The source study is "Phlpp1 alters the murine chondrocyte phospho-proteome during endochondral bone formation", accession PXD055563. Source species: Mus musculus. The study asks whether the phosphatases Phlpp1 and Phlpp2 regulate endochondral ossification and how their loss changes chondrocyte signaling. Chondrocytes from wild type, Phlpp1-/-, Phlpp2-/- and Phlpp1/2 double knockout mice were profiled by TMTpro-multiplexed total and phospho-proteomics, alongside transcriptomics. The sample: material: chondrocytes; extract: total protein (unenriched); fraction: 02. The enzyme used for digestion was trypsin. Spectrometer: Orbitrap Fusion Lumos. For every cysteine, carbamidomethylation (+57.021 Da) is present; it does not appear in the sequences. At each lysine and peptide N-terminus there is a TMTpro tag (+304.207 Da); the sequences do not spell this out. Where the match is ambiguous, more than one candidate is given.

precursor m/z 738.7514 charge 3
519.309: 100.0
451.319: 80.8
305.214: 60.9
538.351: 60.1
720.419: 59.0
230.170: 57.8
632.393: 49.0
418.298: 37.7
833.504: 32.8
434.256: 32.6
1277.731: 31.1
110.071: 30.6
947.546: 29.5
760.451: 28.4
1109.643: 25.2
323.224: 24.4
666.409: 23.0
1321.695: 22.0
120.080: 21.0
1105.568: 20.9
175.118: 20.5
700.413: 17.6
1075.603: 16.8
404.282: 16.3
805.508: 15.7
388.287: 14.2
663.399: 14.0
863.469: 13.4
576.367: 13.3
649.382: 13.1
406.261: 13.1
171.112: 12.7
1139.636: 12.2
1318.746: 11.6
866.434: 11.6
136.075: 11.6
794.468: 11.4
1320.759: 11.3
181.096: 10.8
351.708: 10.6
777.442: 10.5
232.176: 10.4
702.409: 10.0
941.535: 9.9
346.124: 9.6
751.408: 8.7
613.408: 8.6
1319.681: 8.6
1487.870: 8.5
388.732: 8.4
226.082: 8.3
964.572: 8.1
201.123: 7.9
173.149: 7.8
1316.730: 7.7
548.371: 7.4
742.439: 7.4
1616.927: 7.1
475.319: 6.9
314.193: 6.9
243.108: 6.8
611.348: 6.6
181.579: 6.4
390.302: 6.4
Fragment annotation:
y1 +K 451.319
y2 +S 538.351
y3 +Q 666.409
y4 +Q 794.468
y5 +F 941.535
y7 +PT 1139.636
b1 +L 418.298
b2 +G 475.319
b3 +T 576.367
b4 +S 663.399
b5 +G 720.419
b6 +L 833.504
b7 +N 947.546
b8 +Q 1075.603
y3-NH3 649.382
y4-NH3 777.442
y4-H2O++ 388.732
b5-H2O 702.409
a1 390.302
a3 548.371
a6 805.508
immonium F 120.080
intact tag 305.214
Proposed peptides:
1. LGTSGLNQPTFQQSK [near certain]
Modifications: only the fixed ones
Chemical formula: C85[13C]14H162N22[15N]4O30
Calculated mass: 2213.2301 Da
Explained intensity: 43%
Bonds covered: 13 of 14
Protein: CCR4-NOT transcription complex subunit 1 (Cnot1, Q6ZQ08)
Location: 808-822